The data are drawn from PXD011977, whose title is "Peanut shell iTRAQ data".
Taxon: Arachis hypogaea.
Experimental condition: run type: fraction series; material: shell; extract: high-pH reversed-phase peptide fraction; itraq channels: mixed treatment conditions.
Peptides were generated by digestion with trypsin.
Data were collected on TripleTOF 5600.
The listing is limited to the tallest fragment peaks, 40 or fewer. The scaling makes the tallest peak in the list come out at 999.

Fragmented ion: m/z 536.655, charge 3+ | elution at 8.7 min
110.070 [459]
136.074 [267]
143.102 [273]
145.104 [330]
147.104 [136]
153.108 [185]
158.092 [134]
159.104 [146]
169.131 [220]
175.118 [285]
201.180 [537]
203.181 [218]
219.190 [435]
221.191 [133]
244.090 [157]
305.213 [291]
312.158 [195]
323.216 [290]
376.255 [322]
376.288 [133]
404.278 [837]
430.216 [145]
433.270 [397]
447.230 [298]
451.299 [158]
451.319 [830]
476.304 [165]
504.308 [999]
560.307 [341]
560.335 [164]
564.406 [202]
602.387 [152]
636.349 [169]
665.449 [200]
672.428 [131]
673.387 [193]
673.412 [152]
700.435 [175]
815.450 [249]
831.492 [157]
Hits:
1. (itraq8)-AGAPVDQTIK(itraq8): 0.99
Modified residues: an iTRAQ 8-plex tag on the N-terminus and an iTRAQ 8-plex tag on K10
Elemental formula: C57[13C]14H122N18[15N]2O21
Annotated peaks:
mz,ion
504.31,b3
451.32,y1
433.27,b2
376.26,b1
305.21,whole tag
815.45,b6
564.41,y2
665.45,y3
312.16,internal-PVD
700.44,b5